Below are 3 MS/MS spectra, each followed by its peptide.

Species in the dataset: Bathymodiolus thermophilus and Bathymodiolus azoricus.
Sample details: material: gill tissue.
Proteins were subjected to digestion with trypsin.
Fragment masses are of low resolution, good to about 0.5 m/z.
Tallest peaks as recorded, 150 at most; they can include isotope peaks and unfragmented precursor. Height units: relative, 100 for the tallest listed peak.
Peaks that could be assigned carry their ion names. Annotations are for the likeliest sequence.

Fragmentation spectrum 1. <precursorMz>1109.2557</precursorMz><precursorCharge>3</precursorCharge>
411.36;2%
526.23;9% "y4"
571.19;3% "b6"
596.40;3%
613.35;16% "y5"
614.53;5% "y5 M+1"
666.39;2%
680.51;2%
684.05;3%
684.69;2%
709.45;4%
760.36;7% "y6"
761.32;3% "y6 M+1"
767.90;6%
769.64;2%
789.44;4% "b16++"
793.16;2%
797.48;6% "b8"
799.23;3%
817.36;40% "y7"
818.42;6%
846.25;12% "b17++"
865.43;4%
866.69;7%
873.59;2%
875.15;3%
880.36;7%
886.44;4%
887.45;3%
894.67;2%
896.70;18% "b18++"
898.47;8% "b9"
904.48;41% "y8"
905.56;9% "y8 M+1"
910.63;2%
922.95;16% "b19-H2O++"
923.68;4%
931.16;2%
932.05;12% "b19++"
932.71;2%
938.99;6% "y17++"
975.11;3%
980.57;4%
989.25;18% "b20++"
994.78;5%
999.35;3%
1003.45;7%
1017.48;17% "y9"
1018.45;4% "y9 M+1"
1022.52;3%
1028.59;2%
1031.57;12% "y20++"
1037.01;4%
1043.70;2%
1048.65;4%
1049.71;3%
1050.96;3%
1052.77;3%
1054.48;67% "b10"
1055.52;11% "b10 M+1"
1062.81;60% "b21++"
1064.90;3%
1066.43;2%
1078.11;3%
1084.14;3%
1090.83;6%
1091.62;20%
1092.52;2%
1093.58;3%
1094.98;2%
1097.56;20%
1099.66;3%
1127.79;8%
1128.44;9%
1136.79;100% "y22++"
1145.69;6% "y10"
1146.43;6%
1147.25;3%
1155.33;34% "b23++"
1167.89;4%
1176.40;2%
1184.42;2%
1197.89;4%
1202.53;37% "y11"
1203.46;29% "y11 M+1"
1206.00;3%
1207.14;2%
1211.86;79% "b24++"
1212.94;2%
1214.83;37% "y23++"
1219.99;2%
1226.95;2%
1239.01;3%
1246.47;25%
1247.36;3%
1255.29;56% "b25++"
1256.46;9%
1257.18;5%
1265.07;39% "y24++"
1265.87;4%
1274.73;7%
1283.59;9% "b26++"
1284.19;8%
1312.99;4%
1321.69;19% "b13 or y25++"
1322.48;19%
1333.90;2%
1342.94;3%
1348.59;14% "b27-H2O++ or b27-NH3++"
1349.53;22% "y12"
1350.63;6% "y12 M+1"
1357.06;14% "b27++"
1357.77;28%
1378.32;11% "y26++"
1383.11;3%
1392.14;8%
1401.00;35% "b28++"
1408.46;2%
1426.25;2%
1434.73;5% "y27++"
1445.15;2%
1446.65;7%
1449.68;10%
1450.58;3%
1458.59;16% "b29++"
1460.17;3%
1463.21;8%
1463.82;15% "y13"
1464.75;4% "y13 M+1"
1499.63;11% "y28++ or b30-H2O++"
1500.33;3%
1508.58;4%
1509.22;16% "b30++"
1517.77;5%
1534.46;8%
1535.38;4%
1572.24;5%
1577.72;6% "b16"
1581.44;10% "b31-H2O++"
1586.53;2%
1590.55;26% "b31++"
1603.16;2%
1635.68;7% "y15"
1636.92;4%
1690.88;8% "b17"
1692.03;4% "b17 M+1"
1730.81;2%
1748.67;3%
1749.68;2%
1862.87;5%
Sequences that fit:
#1 ASGIELIITRPLGGAQLTANFGKLSGFSDTYK, 0.90
Elemental formula: C150H241N39O46
Cleavages seen: 23 of 31

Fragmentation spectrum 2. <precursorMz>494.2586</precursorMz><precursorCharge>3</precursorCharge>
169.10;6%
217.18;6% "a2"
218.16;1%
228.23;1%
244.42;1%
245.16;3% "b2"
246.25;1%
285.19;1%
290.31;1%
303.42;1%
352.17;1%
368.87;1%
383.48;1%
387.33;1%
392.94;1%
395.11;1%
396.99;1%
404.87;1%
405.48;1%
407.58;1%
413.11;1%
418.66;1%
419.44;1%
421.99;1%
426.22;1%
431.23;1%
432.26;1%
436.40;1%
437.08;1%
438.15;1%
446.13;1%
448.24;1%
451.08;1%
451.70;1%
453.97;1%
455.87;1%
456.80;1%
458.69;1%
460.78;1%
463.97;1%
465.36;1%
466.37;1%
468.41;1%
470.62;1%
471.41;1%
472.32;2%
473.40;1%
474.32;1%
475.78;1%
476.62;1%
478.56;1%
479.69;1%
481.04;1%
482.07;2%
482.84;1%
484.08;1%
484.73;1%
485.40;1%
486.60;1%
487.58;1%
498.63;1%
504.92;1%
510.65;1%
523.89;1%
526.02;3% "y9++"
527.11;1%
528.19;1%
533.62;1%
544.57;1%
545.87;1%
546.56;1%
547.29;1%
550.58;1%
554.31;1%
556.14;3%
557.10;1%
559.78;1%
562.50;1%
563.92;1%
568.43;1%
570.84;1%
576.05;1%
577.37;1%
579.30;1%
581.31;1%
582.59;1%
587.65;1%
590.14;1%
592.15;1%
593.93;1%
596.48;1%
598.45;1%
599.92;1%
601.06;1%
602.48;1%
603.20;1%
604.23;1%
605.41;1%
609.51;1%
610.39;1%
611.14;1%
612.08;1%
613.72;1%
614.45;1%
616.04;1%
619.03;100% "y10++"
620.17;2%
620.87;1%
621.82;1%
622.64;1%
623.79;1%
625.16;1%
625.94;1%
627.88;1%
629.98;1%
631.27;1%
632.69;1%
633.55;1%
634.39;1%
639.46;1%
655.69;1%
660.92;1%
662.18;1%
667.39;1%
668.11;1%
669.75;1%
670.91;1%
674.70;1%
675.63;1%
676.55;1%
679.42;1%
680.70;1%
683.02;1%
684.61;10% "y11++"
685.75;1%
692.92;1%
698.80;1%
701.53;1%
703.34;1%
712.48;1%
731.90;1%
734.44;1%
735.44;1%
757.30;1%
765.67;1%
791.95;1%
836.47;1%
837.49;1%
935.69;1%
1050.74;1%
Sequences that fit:
#1 LMWDVAADYLRK, 0.90
Elemental formula: C68H105N17O18S
Cleavages seen: 3 of 11

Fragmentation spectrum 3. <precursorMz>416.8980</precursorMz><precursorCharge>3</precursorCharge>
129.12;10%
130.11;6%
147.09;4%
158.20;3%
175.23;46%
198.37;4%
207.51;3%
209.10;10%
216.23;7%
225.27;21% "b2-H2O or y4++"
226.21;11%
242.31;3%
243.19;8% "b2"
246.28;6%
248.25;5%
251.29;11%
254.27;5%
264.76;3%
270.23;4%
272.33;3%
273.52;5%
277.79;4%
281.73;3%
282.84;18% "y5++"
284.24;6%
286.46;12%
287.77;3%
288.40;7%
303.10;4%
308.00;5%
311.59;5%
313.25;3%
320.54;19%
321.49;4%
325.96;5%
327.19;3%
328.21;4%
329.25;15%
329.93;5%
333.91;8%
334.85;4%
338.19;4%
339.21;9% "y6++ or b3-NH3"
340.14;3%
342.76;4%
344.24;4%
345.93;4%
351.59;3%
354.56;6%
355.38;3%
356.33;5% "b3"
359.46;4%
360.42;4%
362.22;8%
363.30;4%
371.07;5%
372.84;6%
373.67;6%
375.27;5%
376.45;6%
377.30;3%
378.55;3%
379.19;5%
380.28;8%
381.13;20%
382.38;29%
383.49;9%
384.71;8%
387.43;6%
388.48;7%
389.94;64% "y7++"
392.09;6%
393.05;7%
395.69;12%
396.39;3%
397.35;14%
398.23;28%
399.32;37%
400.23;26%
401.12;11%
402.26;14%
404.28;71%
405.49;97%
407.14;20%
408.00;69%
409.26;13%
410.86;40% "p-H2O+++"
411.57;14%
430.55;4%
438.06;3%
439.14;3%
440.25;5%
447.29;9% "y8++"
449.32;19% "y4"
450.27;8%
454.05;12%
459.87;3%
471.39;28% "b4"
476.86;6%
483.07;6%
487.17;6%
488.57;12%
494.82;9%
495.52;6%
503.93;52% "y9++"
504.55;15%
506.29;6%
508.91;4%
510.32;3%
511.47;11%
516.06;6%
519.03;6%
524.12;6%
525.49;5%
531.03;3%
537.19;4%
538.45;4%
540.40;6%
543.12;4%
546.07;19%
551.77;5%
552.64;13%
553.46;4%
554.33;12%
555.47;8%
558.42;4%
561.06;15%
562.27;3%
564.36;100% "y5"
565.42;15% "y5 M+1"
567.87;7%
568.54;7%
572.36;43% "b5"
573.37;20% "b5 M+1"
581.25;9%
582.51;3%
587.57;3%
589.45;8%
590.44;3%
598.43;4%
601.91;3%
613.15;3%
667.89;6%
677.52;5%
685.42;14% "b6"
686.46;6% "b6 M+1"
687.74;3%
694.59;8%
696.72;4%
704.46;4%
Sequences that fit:
#1 NKLDTLDSSKK, 0.99
Elemental formula: C52H93N15O20
Cleavages seen: 6 of 10